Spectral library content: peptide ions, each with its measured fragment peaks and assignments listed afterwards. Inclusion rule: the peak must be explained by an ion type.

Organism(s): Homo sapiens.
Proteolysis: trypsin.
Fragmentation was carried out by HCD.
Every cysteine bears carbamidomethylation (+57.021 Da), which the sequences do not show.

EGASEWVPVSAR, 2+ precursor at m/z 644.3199
101.071, 9 int(GA-CO)
102.055, 8 a1+
129.066, 3 int(GA)
158.092, 3 y1-NH3+
159.076, 6 a2+
159.091, 7 imm. W
169.060, 7 b2-H2O+
169.097, 4 int(VS-H2O)
175.119, 20 y1+
187.071, 14 b2+
187.108, 3 int(VS)
197.128, 4 int(VP)
199.071, 17 int(SE-H2O)
216.098, 3 int(GAS)
217.082, 7 int(SE)
240.097, 8 b3-H2O+
258.108, 9 b3+
316.129, 4 int(EW)
327.130, 10 b4-H2O+
333.188, 6 y3+
345.139, 4 b4+
403.160, 6 int(SEW)
456.171, 12 b5-H2O+
474.181, 3 b5+
512.282, 3 y5-NH3+
529.308, 100 y5+
628.376, 33 y6+
642.250, 7 b6-H2O+
759.331, 3 b7+
814.455, 35 y7+
943.499, 10 y8+
1030.530, 12 y9+
Confidence in the match: 0.99

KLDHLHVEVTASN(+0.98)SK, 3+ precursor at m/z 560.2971
110.071, 33 imm. H
129.102, 85 y1-H2O+
130.086, 21 y1-NH3+
145.097, 6 int(TA-CO)
147.113, 30 y1+
173.092, 9 int(TA)
183.113, 7 int(VT-H2O)
201.124, 12 int(VT)
203.067, 4 int(SN(+0.98))
209.140, 4 int(HV-CO)
216.134, 17 y2-H2O+
223.155, 7 int(HL-CO)
224.176, 5 b2-H2O+
229.118, 13 int(LD)
234.145, 100 y2+
237.135, 9 int(HV)
242.187, 4 b2+
251.150, 13 int(HL)
253.093, 17 int(DH)
290.099, 4 int(SN(+0.98)S)
312.156, 4 int(EVT-H2O)
330.166, 4 int(EVT)
331.162, 3 y3-H2O+
340.187, 4 b3-NH3+
349.172, 28 y3+
357.214, 9 b3+
364.198, 15 b6-NH3++
366.177, 40 int(LDH)
372.711, 30 b6++
375.151, 6 int(TASN(+0.98))
413.733, 3 b7-NH3++
418.193, 8 y4-H2O+
422.245, 13 b7++
436.203, 25 y4+
465.244, 5 int(HVEV)
466.277, 4 a4+
477.244, 6 b4-NH3+
478.252, 11 b8-NH3++
479.261, 11 int(LDHL)
486.766, 27 b8++
494.272, 10 b4+
503.236, 11 int(DHLH)
507.239, 19 y5+
536.301, 9 b9++
536.767, 7 y10++
577.819, 10 b10-H2O++
579.363, 7 a5+
586.823, 6 b10++
590.277, 4 y6-H2O+
590.329, 8 b5-NH3+
607.356, 17 b5+
608.288, 31 y6+
661.840, 6 y12++
689.344, 4 y7-H2O+
707.357, 22 y7+
716.421, 6 a6+
719.351, 9 y13++
727.389, 8 b6-NH3+
744.415, 22 b6+
775.893, 7 y14++
818.389, 8 y8-H2O+
836.399, 28 y8+
843.485, 8 b7+
935.469, 14 y9+
972.529, 6 b8+
1071.587, 4 b9+
1072.522, 13 y10+
Confidence in the match: 0.99

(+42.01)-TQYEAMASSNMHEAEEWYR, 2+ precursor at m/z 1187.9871
101.071, 33 imm. Q
102.056, 11 imm. E
110.072, 21 imm. H
116.071, 4 a1+
136.076, 35 imm. Y
144.066, 4 b1+
159.077, 5 int(AS)
175.119, 41 y1+
201.088, 5 int(EA)
254.114, 100 b2-H2O+
264.134, 5 int(QY-CO)
272.125, 52 b2+
292.131, 4 int(QY)
293.113, 27 int(YE)
321.157, 4 y2-NH3+
338.183, 12 y2+
364.150, 21 int(YEA)
407.192, 7 a3+
421.173, 14 int(QYE)
435.187, 55 b3+
524.267, 20 y3+
546.221, 5 b4-H2O+
564.231, 54 b4+
635.268, 55 b5+
653.303, 17 y4+
766.305, 4 b6+
782.349, 6 y5+
805.344, 4 y13++
853.378, 18 y6+
870.854, 4 y14++
906.373, 6 y15++
982.431, 19 y7+
1119.481, 22 y8+
1250.517, 10 y9+
1364.571, 5 y10+
1451.604, 11 y11+
1522.611, 5 b13+
1538.639, 28 y12+
1609.647, 18 y13+
1740.677, 11 y14+
Confidence in the match: 0.99

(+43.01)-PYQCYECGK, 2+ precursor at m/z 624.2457
113.071, 96 a1+
129.103, 14 y1-H2O+
136.076, 35 imm. Y
141.066, 100 b1+
204.135, 9 y2+
304.131, 15 b2+
364.165, 34 y3+
493.205, 16 y4+
656.267, 15 y5+
816.302, 65 y6+
927.337, 36 y7-NH3+
944.359, 20 y7+
1107.417, 16 y8+
Confidence in the match: 0.99